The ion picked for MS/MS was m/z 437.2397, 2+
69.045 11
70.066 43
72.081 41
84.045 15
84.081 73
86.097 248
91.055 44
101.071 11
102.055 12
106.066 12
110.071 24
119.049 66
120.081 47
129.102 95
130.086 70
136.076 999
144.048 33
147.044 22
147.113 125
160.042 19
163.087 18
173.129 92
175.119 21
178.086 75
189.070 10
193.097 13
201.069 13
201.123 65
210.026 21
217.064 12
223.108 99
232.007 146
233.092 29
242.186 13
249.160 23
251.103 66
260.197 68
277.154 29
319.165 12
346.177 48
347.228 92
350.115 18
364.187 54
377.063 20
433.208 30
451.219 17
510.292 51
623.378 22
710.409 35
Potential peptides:
#1 YSLYSLK 0.99
PTMs: none | Chemical formula: C42H64N8O12 | Precursor error: +0.5 ppm | Intensity explained: 75% | Taxon: Plasmodium falciparum | Observed mass: 872.465 Da | Residues whose order the peaks leave open: none
Annotated peaks: 147.113 [y1] | 260.197 [y2] | 347.228 [y3] | 510.292 [y4] | 623.378 [y5] | 710.409 [y6] | 251.103 [b2] | 364.187 [b3] | 129.102 [y1-H2O] | 130.086 [y1-NH3] | 242.186 [y2-H2O] | 233.092 [b2-H2O] | 346.177 [b3-H2O] | 223.108 [a2] | 173.129 [internal SL-CO] | 201.123 [internal SL] | 249.160 [internal LY-CO] | 277.154 [internal LY] | 451.219 [internal SLYS] | 84.081 [imm(K-NH3)] | 86.097 [imm(L/I)] | 136.076 [imm(Y)]

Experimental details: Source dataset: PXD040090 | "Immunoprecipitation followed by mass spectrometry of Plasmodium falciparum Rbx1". organism=Plasmodium falciparum 3D7. Conditions of this sample: genotype: episomal PfRbx1-myc expression; treatment: Myc-Trap immunoprecipitation; extract: anti-Myc immunoprecipitate eluate. Protease used: trypsin. Instrument: Q Exactive HF, HCD.